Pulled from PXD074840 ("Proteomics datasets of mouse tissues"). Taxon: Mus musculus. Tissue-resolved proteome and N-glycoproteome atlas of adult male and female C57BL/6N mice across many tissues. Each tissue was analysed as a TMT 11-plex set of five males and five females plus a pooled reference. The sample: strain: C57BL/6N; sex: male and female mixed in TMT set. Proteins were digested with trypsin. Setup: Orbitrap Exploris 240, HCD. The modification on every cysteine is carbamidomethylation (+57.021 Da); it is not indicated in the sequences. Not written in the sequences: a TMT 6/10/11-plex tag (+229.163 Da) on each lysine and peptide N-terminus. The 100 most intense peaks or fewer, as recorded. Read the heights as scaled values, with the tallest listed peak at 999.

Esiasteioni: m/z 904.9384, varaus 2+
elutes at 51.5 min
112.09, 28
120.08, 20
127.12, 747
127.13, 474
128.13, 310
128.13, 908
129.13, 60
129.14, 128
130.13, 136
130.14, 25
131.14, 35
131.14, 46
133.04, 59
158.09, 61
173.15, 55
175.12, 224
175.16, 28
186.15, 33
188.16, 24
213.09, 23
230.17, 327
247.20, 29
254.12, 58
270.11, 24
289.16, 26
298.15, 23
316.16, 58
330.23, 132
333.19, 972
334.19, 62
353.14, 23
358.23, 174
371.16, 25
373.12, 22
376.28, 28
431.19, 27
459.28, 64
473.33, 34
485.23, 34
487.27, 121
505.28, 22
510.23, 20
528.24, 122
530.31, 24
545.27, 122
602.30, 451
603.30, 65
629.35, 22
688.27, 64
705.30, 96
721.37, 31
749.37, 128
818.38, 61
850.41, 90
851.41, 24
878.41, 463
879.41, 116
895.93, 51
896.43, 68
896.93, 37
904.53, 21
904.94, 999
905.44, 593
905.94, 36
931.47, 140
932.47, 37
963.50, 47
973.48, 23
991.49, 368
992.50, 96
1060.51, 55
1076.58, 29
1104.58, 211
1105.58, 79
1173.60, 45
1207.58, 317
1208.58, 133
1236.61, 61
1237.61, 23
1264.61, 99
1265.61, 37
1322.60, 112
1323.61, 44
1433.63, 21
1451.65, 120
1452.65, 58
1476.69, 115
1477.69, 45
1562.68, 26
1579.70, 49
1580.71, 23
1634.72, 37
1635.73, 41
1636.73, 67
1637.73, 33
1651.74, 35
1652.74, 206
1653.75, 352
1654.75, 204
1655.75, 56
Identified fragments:
R-NH3 immonium: 112.09
F immonium: 120.08
tag reporter: 127.12
tag reporter: 127.13
tag reporter: 128.13
tag reporter: 128.13
tag reporter: 129.13
tag reporter: 129.14
tag reporter: 130.13
tag reporter: 130.14
tag reporter: 131.14
tag reporter: 131.14
C(cam) immonium: 133.04
y1-NH3+: 158.09
y1+: 175.12
int(PD): 213.09
whole tag: 230.17
int(PDG): 270.11
y3-NH3+: 316.16
a1+: 330.23
y3+: 333.19
y3+ M+1: 334.19
b1+: 358.23
int(PDGT): 371.16
int(CPD): 373.12
y4-NH3+: 431.19
a2+: 459.28
b2+: 487.27
y5-NH3+: 528.24
y5+: 545.27
b3+: 602.30
b3+ M+1: 603.30
y6-NH3+: 688.27
y6+: 705.30
a4+: 721.37
b4+: 749.37
y7+: 818.38
a5+: 850.41
a5+ M+1: 851.41
b5+: 878.41
b5+ M+1: 879.41
prec-H2O++: 895.93
prec-NH3++: 896.43
prec-NH3++ M+1: 896.93
prec++: 904.94
prec++ M+1: 905.44
prec++ M+2: 905.94
y8+: 931.47
y8+ M+1: 932.47
a6+: 963.50
b6-H2O+: 973.48
b6+: 991.49
b6+ M+1: 992.50
y9+: 1060.51
a7+: 1076.58
b7+: 1104.58
b7+ M+1: 1105.58
y10+: 1207.58
y10+ M+1: 1208.58
a8+: 1236.61
a8+ M+1: 1237.61
b8+: 1264.61
b8+ M+1: 1265.61
y11+: 1322.60
y11+ M+1: 1323.61
y12-H2O+: 1433.63
y12+: 1451.65
y12+ M+1: 1452.65
b10+: 1476.69
b10+ M+1: 1477.69
Candidate peptides:
- QEDFELLCPDGTR 99%
PTMs: only the fixed ones
Theoretical neutral mass: 1807.8614 Da
Mass error: +0.5 ppm
Explained intensity: 87%
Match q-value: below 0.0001
Observed mass: 1807.862 Da